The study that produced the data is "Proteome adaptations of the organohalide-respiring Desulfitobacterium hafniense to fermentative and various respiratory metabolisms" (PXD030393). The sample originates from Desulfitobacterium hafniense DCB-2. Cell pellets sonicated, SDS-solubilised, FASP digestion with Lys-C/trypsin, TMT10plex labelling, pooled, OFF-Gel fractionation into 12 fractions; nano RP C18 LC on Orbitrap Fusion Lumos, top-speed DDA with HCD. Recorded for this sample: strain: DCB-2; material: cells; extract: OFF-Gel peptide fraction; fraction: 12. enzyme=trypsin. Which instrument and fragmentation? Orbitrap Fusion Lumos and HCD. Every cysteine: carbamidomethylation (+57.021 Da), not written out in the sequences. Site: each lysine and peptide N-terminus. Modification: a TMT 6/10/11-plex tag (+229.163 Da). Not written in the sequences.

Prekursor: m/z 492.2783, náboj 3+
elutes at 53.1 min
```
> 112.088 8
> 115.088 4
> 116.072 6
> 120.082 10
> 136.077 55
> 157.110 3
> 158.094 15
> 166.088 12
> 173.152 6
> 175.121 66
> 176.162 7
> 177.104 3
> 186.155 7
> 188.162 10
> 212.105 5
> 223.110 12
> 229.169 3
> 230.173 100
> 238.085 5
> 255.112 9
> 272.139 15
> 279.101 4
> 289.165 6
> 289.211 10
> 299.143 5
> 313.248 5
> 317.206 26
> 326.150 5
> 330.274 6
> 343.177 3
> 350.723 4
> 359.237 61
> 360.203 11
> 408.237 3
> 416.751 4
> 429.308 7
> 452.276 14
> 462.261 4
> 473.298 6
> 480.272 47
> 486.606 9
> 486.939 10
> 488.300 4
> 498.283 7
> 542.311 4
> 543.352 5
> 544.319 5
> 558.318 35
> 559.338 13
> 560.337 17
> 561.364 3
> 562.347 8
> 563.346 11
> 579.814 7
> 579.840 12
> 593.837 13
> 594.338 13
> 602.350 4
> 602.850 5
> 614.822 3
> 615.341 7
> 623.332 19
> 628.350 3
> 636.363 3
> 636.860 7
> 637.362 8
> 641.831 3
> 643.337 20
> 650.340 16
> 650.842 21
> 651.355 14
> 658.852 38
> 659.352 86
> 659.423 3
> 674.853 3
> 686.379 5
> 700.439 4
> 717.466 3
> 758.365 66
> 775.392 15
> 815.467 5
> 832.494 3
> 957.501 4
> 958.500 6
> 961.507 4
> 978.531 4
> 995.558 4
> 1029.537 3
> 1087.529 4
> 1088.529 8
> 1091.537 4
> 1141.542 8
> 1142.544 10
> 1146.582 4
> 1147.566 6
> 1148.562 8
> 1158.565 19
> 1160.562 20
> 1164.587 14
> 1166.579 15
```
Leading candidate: SYYDKANR
Est. probability: 99%
Theoretical neutral mass: 1473.7982 Da | Bonds covered: 7 of 7 | Source protein: Small ribosomal subunit protein uS4 (rpsD, B8G1Z3) | Protein positions: 77-84 | Organism: Desulfitobacterium hafniense | Observed mass: 1473.813 Da | Residues the ladder does not order: none
Explained peaks: {"112.088": "R-17 immonium", "136.077": "Y immonium", "157.110": "y(1)-18", "158.094": "y(1)-17", "175.121": "y(1)", "230.173": "whole tag", "272.139": "y(2)-17", "279.101": "YD internal", "289.165": "y(2)", "289.211": "a(1)", "317.206": "b(1)", "343.177": "y(3)-17", "350.723": "y(4)-17^2", "359.237": "y(4)^2", "360.203": "y(3)", "408.237": "y(5)-17^2", "416.751": "y(5)^2", "429.308": "KA internal", "452.276": "a(2)", "462.261": "b(2)-18", "473.298": "DK internal", "480.272": "b(2)", "486.606": "p-17^3", "486.939": "p-17^3 M+1", "498.283": "y(6)^2", "543.352": "KAN internal", "558.318": "b(5)^2", "579.814": "y(7)^2", "593.837": "b(6)^2", "594.338": "b(6)^2 M+1", "615.341": "a(3)", "636.363": "YDK internal", "643.337": "b(3)", "700.439": "y(4)-17", "717.466": "y(4)", "758.365": "b(4)", "815.467": "y(5)-17", "832.494": "y(5)", "978.531": "y(6)-17", "995.558": "y(6)"}